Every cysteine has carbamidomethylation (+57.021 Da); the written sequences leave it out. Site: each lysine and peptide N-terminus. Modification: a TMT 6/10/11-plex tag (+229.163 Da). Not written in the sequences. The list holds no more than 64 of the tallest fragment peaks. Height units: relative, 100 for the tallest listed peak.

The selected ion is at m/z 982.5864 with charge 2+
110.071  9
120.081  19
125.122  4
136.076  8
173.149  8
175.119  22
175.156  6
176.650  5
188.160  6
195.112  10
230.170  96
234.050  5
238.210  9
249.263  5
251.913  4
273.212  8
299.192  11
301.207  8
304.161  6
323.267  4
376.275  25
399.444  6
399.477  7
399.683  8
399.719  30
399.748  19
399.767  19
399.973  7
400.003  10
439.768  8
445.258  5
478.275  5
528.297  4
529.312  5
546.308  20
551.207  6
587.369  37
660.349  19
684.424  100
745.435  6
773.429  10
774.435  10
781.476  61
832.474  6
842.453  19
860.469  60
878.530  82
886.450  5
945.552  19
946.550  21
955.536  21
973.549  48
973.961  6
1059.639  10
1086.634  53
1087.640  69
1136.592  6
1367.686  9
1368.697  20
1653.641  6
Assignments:
ion	m/z
y1	376.28
y4	587.37
y5	684.42
y6	781.48
y7	878.53
y16++	832.47
b1	301.21
b3	445.26
b4	546.31
b6	660.35
b7	773.43
b8	860.47
b9	973.55
b10	1086.63
b4-H2O	528.30
b8-H2O	842.45
b9-H2O	955.54
a1	273.21
a7	745.44
a9	945.55
int(PP)	195.11
whole tag	230.17
a9 13C	946.55
b10 13C	1087.64
Putative IDs:
* ASGTGGLSLLPPPPGGK - 0.99
Molecular formula: C83[13C]8H152N20[15N]2O25 | Theoretical neutral mass: 1963.1508 Da | Share of listed intensity explained: 71% | Cleavages seen: 12 of 16 | Source protein: Adaptin ear-binding coat-associated protein 1 (Necap1, P69682) | Measured neutral mass: 1963.158 Da | Stretches of unproven order: S2-G3, P14-G16

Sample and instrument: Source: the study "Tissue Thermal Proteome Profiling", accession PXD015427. Organism: Rattus norvegicus. Heated tissue or blood lysates processed with modified SP3, trypsin digestion, TMT10 labelling; shotgun LC-MS/MS on Q Exactive and Orbitrap Fusion Lumos. Cleavage enzyme: trypsin. Fragmented by HCD.